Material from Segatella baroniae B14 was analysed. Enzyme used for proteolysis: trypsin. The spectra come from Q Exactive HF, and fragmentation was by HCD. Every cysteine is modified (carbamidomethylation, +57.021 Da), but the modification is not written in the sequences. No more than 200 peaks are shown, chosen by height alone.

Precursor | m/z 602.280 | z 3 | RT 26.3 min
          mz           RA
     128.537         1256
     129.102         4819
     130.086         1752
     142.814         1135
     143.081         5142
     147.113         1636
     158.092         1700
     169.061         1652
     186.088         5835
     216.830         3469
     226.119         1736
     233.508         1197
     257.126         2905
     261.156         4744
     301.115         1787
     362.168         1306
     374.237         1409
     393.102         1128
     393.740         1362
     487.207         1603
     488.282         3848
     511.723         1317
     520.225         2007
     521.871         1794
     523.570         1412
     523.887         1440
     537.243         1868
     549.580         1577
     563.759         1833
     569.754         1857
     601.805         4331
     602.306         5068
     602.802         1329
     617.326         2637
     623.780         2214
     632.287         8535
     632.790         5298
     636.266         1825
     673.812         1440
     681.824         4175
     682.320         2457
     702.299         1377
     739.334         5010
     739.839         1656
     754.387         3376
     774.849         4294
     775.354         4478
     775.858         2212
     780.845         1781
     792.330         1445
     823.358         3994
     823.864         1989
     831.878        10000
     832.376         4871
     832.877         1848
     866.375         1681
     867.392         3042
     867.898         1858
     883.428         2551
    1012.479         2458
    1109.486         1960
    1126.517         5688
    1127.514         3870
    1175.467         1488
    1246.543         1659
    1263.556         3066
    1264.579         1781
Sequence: AANADVHNEEHENLNK
Confidence: 0.99
Could also be: none
Molecular formula: C73H113N25O29
Share of listed intensity explained: 70%
Source protein: Uncharacterized protein (PBR_0747, D8DT66)
Observed mass: 1803.818 Da
Peak labels:
129.102: y1-H2O+
130.086: y1-NH3+
143.081: b2+
147.113: y1+
158.092: int. AN-CO
186.088: int. AN
257.126: b3+
261.156: y2+
301.115: int. NAD
374.237: y3+
488.282: y4+
563.759: y9++
617.326: y5+
623.780: y10-NH3++
632.287: y10++
632.790: y10++ iso1
681.824: y11++
682.320: y11++ iso1
739.334: y12++
739.839: y12++ iso1
754.387: y6+
774.849: y13++
775.354: b8-H2O+
823.358: y14-NH3++
823.864: y14-NH3++ iso1
831.878: y14++
832.376: y14++ iso1
832.877: y14++ iso2
867.392: y15++
867.898: y15++ iso1
883.428: y7+
1012.479: y8+
1109.486: y9-NH3+
1126.517: y9+
1127.514: y9+ iso1
1246.543: y10-NH3+
1263.556: y10+